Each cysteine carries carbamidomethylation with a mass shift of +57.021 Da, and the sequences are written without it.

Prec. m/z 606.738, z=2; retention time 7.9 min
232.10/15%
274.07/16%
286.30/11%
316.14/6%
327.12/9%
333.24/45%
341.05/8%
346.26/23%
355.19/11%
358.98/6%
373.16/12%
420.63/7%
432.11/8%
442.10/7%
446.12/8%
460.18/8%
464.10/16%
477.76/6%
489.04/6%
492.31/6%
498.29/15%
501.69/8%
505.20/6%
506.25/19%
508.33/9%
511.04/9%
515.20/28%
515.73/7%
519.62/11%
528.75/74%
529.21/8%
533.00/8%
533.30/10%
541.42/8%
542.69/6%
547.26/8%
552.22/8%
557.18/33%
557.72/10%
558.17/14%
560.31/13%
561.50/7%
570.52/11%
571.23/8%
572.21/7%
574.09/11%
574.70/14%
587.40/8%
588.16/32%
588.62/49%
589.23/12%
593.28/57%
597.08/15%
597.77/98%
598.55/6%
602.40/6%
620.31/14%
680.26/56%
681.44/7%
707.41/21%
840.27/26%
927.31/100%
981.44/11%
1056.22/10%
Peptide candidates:
* GVESCSSCNGR (confidence 0.99)
Monoisotopic mass: 1211.4659 Da
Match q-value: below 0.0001
Source protein: J domain-containing protein (AB1Y20_005805, A0AB34J317)
Residues: 195-205
Protein's organism: Prymnesium parvum
Order not shown by the fragments: G1-V2, G10-R11
Interpreted peaks: y2 at 232.10, y3 at 346.26, b4-H2O at 355.19, b4 at 373.16, y7^2 at 420.63, y8^2 at 464.10, a5 at 505.20, y4 at 506.25, b5-H2O at 515.20, y9^2 at 528.75, b5 at 533.30, y5 at 593.28, prec-H2O^2 at 597.77, b6 at 620.31, y6 at 680.26, y6 13C at 681.44, b7 at 707.41, y7 at 840.27, y8 at 927.31, b9 at 981.44

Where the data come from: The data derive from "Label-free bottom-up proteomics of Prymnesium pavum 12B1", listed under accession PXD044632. Sampled organism(s): Prymnesium parvum. Recorded for this sample: strain: 12B1; material: lyophilized cell pellet; extract: tryptic peptides (urea/SDS lysate). Digestion enzyme: trypsin. Fragment spectra were generated by CID and measured on Orbitrap Fusion. Fragments were measured at unit resolution, so match them within 0.5 m/z.